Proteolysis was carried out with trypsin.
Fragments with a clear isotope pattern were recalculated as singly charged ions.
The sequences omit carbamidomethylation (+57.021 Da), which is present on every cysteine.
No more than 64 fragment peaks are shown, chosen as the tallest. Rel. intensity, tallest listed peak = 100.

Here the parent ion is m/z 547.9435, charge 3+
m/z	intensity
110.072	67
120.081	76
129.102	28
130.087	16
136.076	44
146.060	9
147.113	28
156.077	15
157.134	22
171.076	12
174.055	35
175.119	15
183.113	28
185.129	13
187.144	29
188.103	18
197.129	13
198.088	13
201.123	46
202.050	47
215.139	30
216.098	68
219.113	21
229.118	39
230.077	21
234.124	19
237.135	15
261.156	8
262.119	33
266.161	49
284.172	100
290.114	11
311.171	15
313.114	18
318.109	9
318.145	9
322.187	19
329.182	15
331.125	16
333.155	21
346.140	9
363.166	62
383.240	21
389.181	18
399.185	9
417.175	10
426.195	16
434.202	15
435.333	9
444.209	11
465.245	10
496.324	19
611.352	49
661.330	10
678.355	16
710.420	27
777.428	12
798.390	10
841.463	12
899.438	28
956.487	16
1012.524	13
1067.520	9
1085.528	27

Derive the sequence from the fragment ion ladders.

Charge 3+ and m/z 547.9435 put the neutral mass of the precursor at 1640.809 Da.

y series, C-terminal residue first, counted from water plus a proton (19.018):
y1 147.113: +128.095 = K
y2 284.172: +137.059 = H
y3 383.240: +99.068 = V
y4 496.324: +113.084 = L/I
y5 611.352: +115.028 = D
y6 710.420: +99.068 = V
y7 841.463: +131.043 = M
y8 956.487: +115.024 = D
y9 1085.528: +129.041 = E
Last y ion to MH+: 556.29 = a gap that this step does not resolve

Starting from a proton (1.007), the b series reads from the N-terminus:
b2 229.118: +228.111 = a gap that may be D + L/I, or E + V, or M + P (this step gives no order)
b4 444.209: +215.091 = a gap that may be N + T, or Q + S (this step gives no order)

The complement of y 1085.528 lies 113.09 from b 444.209: L/I

Combined: [228.111][215.091]LEDMVDLVHK. These steps give only the mass of each gap. Mass does not tell L from I, so L stands for either.

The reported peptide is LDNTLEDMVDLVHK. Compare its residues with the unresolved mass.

The gap of 228.111 is LD, calculated 228.111.
The gap of 215.091 is NT, calculated 215.091.
Total: 1640.808 Da calculated, 1640.809 Da from the precursor.

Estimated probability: 99%
Matched peaks: y1 at 147.11 | y2 at 284.17 | y3 at 383.24 | y4 at 496.32 | y5 at 611.35 | y6 at 710.42 | y7 at 841.46 | y8 at 956.49 | y9 at 1085.53 | b2 at 229.12 | b4 at 444.21 | y1-H2O at 129.10 | y1-NH3 at 130.09 | y2-H2O at 266.16 | y9-H2O at 1067.52 | b4-H2O at 426.20 | a2 at 201.12 | internal NTL-H2O at 311.17 | internal DNT-H2O at 313.11 | internal NTL at 329.18 | internal DNT at 331.13 | internal DLVH at 465.25 | immonium H at 110.07